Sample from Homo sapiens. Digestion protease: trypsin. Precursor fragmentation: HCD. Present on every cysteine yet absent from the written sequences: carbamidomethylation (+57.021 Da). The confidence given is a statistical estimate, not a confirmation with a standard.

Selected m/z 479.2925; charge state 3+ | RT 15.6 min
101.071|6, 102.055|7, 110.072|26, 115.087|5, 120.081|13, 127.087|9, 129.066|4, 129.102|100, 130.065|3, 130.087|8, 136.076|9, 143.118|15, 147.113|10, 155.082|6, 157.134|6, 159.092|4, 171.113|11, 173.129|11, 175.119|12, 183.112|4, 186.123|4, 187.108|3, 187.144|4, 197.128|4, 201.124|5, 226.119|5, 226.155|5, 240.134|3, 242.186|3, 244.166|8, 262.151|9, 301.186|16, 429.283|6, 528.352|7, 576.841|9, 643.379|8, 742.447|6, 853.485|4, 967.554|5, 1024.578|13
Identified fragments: 147.113 -> y1 +K | 244.166 -> y2 +P | 301.186 -> y3 +G | 429.283 -> y4 +K | 528.352 -> y5 +V | 643.379 -> y6 +D | 742.447 -> y7 +V | 967.554 -> y9 +PQ | 1024.578 -> y10 +G | 576.841 -> y11++ +K | 171.113 -> b2 +VA | 129.102 -> y1-H2O | 130.087 -> y1-NH3 | 853.485 -> y8-NH3 | 226.155 -> b5-H2O++ | 143.118 -> a2 | 101.071 -> immonium Q
Candidate: VALKGPQVDVKGPK
ID confidence: confident
Mods: none; Chemical formula: C65H114N18O18; Calculated mass: 1434.8558 Da; Mass error: -0.1 ppm; Intensity explained: 60%; From protein: Protein AHNAK2 (AHNAK2, Q8IVF2); Precursor neutral mass: 1434.856 Da; Order not fixed by the main ion series: V1-A2, P6-Q7